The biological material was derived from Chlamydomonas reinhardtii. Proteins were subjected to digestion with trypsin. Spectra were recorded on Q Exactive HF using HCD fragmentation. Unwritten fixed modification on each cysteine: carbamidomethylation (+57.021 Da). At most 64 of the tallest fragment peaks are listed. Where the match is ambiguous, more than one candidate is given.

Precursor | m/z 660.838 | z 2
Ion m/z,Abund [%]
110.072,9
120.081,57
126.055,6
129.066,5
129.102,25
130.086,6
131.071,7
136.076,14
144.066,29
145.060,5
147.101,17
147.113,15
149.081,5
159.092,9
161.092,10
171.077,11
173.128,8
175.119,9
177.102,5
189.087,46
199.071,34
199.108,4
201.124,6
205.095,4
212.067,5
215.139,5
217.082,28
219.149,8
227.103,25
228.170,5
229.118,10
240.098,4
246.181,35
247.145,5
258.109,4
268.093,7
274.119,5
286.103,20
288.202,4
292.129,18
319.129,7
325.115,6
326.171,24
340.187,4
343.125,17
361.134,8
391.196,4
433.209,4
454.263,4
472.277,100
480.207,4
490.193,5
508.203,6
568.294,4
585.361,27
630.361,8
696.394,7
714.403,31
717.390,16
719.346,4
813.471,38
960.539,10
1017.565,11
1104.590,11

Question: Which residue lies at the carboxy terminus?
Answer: Lysine, K.

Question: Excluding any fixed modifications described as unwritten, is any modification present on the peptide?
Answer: No reportable modification.

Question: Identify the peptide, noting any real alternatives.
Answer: DTSGFVELPEVK, 99%

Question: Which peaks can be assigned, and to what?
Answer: [(147.113, "y1"), (246.181, "y2"), (472.277, "y4"), (585.361, "y5"), (714.403, "y6"), (813.471, "y7"), (960.539, "y8"), (1017.565, "y9"), (1104.590, "y10"), (217.082, "b2"), (361.134, "b4"), (508.203, "b5"), (129.102, "y1-H2O"), (130.086, "y1-NH3"), (228.170, "y2-H2O"), (454.263, "y4-H2O"), (696.394, "y6-H2O"), (199.071, "b2-H2O"), (286.103, "b3-H2O"), (343.125, "b4-H2O"), (490.193, "b5-H2O"), (189.087, "a2"), (480.207, "a5"), (145.060, "int SG"), (199.108, "int PE-CO"), (201.124, "int VE-CO"), (219.149, "int FV-CO"), (227.103, "int PE"), (229.118, "int VE"), (247.145, "int FV"), (274.119, "int SGF-H2O"), (292.129, "int SGF"), (326.171, "int PEV"), (340.187, "int ELP"), (391.196, "int SGFV"), (433.209, "int GFVE"), (120.081, "imm F")]

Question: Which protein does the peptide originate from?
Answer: EF-hand domain-containing protein (CHLRE_16g650750v5, A0A2K3CSU1), residues 196 to 207.

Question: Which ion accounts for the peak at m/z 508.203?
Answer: The signal at m/z 508.203 corresponds to b5, namely the first 5 residues (DTSGF), charge 1+.